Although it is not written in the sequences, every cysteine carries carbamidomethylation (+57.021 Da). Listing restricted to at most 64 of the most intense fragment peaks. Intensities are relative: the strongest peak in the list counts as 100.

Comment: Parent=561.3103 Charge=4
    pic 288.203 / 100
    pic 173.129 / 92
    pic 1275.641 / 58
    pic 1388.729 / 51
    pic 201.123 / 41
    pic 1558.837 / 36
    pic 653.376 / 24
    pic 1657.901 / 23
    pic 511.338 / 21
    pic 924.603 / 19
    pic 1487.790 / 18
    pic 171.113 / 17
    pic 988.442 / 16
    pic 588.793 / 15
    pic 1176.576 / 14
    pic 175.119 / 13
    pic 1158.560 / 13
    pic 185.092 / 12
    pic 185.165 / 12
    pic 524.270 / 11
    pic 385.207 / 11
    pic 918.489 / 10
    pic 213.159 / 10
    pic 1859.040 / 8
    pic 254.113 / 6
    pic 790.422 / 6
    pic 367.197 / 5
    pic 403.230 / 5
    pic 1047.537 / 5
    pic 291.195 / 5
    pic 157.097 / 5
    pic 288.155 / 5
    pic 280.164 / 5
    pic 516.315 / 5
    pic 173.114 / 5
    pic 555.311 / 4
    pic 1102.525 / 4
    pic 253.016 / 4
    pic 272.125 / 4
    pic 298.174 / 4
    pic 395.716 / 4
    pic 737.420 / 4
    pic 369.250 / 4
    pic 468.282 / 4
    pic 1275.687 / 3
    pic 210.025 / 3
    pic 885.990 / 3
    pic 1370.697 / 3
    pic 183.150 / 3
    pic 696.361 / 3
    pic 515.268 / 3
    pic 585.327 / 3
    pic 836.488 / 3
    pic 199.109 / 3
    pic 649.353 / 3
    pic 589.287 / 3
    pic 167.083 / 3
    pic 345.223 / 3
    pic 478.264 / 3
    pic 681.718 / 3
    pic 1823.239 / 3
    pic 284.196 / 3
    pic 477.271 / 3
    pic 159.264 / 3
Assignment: SLSPSLVAVLVEEGAHHLDLR
Reliability: confident
Modifications: none
Precursor error: +0.2 ppm
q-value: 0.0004
Peaks accounted for: 175.12 -> y1+, 288.20 -> y2+, 403.23 -> y3+, 516.32 -> y4+, 653.38 -> y5+, 790.42 -> y6+, 395.72 -> y6++, 918.49 -> y8+, 1047.54 -> y9+, 524.27 -> y9++, 1176.58 -> y10+, 588.79 -> y10++, 1275.64 -> y11+, 1388.73 -> y12+, 1487.79 -> y13+, 1558.84 -> y14+, 1657.90 -> y15+, 885.99 -> y16++, 201.12 -> b2+, 288.16 -> b3+, 385.21 -> b4+, 585.33 -> b6+, 515.27 -> y9-H2O++, 1158.56 -> y10-H2O+, 367.20 -> b4-H2O+, 737.42 -> b8-H2O+, 836.49 -> b9-H2O+, 173.13 -> a2+, 157.10 -> int. SP-CO, 167.08 -> int. SP-H2O, 171.11 -> int. VA, 185.09 -> int. SP, 185.17 -> int. LV-CO, 213.16 -> int. LV, 254.11 -> int. SPS-H2O, 272.13 -> int. SPS, 280.16 -> int. LSP-H2O, 284.20 -> int. LVA, 298.17 -> int. LSP, 468.28 -> int. PSLVA

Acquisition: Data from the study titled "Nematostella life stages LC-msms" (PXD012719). The analysed material came from Nematostella vectensis. Proteins were subjected to digestion with trypsin. Instrument | Q Exactive. Where isotope peaks gave a fragment's charge, it was converted to its singly charged m/z.